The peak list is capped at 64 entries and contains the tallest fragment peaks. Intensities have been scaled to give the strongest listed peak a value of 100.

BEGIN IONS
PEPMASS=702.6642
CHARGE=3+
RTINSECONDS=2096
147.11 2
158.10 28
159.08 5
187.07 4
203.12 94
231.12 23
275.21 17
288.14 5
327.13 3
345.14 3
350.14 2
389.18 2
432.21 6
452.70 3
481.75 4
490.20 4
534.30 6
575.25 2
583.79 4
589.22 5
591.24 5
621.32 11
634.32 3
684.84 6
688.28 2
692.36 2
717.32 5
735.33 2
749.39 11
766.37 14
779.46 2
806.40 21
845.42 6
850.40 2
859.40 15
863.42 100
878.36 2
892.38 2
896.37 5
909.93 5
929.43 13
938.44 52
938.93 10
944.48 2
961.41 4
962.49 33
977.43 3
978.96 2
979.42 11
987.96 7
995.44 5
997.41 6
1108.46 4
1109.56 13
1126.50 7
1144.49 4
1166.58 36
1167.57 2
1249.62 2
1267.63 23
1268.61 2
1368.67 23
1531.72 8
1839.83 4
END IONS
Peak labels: 863.42 is y(10); 203.12 is a(2); 938.44 is y(20) 2+; 1166.58 is y(13); 962.49 is y(11); 1267.63 is y(14); 231.12 is b(2); 1368.67 is y(15); 806.40 is y(9); 275.21 is y(2); 859.40 is y(18) 2+; 766.37 is y(16) 2+; 929.43 is y(20)-H2O 2+; 1109.56 is y(12); 621.32 is y(6); 979.42 is b(10)-H2O; 749.39 is y(8); 1531.72 is y(16); 1126.50 is b(11)-H2O; 987.96 is y(21) 2+; 845.42 is y(10)-H2O; 684.84 is y(15) 2+; 432.21 is y(10) 2+; 997.41 is b(10); 288.14 is b(3); 159.08 is internal-GT; 909.93 is y(19) 2+; 187.07 is internal-GE; 1144.49 is b(11); 481.75 is y(11) 2+; 583.79 is y(13) 2+; 634.32 is y(14) 2+; 345.14 is internal-GTGE; 147.11 is y(1); 389.18 is b(4); 978.96 is y(21)-H2O 2+; 850.40 is y(18)-H2O 2+; 692.36 is y(7); 1249.62 is y(14)-H2O; 944.48 is y(11)-H2O; 575.25 is b(6)
Interpretation: MVGTGEYTTGFVGGGASGSDKK (prob. 0.99)
PTMs: none | Precursor error: -1.3 ppm | Intensity explained: 84% | Bonds covered: 17 of 21 | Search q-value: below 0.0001 | Protein match: Gfo/Idh/MocA-like oxidoreductase N-terminal domain-containing protein (SMACR_06595, A0A8S8ZXE7) | Location: 9-30 | Peptide ends: one end was not made by the enzyme | Stretches of unproven order: G5-E6, S17-D20

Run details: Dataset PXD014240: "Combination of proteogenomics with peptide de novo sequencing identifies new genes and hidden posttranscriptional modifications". Material from Sordaria macrospora was analysed. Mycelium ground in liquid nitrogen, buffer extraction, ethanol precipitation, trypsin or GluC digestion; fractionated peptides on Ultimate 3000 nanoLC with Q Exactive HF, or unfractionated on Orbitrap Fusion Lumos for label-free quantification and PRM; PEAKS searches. Sample conditions: strain: R19027 (wild type); genotype: wild type; genome: PRJNA391581; material: mycelium; time: 7 days; medium: BMM liquid medium; method: trypsin digestion, pH 8. The peptides come from proteins digested with trypsin.